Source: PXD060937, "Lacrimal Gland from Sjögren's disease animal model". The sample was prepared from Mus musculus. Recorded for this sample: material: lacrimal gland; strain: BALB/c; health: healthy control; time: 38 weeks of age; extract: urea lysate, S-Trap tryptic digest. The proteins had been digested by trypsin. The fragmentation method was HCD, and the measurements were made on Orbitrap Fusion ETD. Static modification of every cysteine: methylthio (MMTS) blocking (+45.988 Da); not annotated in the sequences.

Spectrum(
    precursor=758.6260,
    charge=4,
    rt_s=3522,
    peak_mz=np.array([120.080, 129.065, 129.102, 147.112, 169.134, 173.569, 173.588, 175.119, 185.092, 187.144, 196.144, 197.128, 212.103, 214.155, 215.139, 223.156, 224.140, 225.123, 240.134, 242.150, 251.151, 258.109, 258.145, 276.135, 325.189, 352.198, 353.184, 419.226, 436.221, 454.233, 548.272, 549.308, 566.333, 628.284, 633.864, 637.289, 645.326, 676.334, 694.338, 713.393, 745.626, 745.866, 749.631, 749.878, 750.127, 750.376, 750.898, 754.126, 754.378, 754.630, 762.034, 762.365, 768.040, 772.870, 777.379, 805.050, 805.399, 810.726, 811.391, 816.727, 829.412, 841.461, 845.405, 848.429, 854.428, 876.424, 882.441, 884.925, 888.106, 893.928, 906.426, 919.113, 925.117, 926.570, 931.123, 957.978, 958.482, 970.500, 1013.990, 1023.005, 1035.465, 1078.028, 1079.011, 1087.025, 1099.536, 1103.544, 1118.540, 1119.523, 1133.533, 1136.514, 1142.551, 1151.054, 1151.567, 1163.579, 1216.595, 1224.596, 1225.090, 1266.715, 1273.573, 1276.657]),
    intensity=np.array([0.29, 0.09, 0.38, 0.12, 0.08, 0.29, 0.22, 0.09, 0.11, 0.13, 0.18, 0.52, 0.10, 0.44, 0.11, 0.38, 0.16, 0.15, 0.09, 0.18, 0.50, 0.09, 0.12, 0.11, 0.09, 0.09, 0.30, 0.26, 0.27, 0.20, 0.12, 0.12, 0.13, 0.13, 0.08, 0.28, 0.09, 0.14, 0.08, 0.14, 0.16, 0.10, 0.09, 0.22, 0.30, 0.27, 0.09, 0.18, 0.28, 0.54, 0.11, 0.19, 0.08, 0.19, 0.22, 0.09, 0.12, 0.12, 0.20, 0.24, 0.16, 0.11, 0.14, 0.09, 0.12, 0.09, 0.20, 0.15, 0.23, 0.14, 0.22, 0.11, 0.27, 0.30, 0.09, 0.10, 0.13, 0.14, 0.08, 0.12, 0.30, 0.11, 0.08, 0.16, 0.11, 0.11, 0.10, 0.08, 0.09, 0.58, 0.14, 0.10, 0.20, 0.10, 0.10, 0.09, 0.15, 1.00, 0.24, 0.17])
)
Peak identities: 147.112: y1 | 419.226: y4 | 548.272: y5 | 676.334: y6 | 777.379: y7 | 906.426: y8 | 1035.465: y9 | 1136.514: y10 | 1273.573: y11 | 637.289: y11++ | 772.870: y14++ | 829.412: y15++ | 893.928: y16++ | 957.978: y17++ | 1087.025: y19++ | 1151.054: y20++ | 1224.596: y21++ | 816.727: y21+++ | 854.428: y22+++ | 888.106: y23+++ | 242.150: b2 | 129.102: y1-H2O | 258.145: y2-NH3 | 628.284: y11-H2O++ | 884.925: y16-H2O++ | 1013.990: y18-NH3++ | 1078.028: y19-H2O++ | 1142.551: y20-NH3++ | 224.140: b2-H2O | 225.123: b2-NH3 | 352.198: b3-H2O | 353.184: b3-NH3 | 454.233: b4-NH3 | 566.333: b5-H2O | 841.461: b7-H2O | 970.500: b8-H2O | 214.155: a2 | 754.126: p-H2O++++ | 754.378: p-NH3++++ | 187.144: internal-TL-CO | 197.128: internal-TL-H2O | 215.139: internal-TL | 223.156: internal-LH-CO | 251.151: internal-LH | 258.109: internal-QE | 276.135: internal-FQ | 120.080: Imm-F | 754.630: p-NH3++++ isotope | 958.482: y17++ isotope | 1225.090: y21++ isotope
ID: QLQTLFQEEKELGTLHTEETQEGSQK
Conf.: firm, 99%
Lower-ranked matches: -
Modified residues: none
Molecular formula: C129H207N35O49
Error: -1.1 ppm
Backbone bonds with an ion: 19 of 25
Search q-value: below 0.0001
Protein's organism: Mus musculus
Observed mass: 3030.475 Da
Stretches of unproven order: Q1-L2, G13-L15, G23-Q25